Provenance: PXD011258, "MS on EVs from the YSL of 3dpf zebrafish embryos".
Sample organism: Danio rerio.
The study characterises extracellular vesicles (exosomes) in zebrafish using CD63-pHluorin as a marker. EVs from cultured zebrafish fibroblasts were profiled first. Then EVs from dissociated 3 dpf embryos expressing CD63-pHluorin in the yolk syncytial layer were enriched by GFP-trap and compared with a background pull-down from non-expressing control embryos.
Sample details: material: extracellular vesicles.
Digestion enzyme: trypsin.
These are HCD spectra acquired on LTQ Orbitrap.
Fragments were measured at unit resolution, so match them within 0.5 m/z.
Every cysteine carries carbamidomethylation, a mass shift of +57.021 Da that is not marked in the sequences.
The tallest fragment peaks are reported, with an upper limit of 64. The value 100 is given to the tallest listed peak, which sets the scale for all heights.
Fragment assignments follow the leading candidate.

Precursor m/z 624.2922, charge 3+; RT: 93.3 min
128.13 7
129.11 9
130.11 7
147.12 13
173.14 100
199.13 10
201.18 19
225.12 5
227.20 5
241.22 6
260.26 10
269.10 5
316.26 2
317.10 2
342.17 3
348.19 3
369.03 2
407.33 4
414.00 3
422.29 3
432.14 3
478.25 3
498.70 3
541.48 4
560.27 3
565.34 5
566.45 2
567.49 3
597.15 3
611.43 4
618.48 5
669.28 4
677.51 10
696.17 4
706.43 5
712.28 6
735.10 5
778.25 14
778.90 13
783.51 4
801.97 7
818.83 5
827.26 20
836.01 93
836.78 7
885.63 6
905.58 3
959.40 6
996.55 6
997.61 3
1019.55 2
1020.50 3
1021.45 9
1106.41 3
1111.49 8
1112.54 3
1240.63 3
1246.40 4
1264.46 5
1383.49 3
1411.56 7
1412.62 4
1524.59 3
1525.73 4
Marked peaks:
- y1, 147.12
- y2, 260.26
- y3, 407.33
- y4, 478.25
- y5, 565.34
- y6, 712.28
- y8, 996.55
- y9, 1111.49
- y11++, 677.51
- y12++, 735.10
- y13++, 778.25
- y14++, 836.01
- y15++, 885.63
- b2, 201.18
- b3, 316.26
- y1-H2O, 129.11
- a2, 173.14
- y14-H2O++ or y14-NH3++, 827.26
- parent-H2O+++, 618.48
- y5 M+1, 566.45
- y8 M+1, 997.61
- y9 M+1, 1112.54
Proposed peptides:
1. TVDSDNQDHFFSAFLK (0.99)
Matched intensity: 64% | Bonds covered: 13 of 15 | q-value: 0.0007 | Protein match: Apolipoprotein Bb, tandem duplicate 1 isoform X1 (apobb.1, A0A8M2B7H0) | Species: Danio rerio | Termini: one end was not made by the enzyme | Order taken from the database: N6-Q7, H9-F10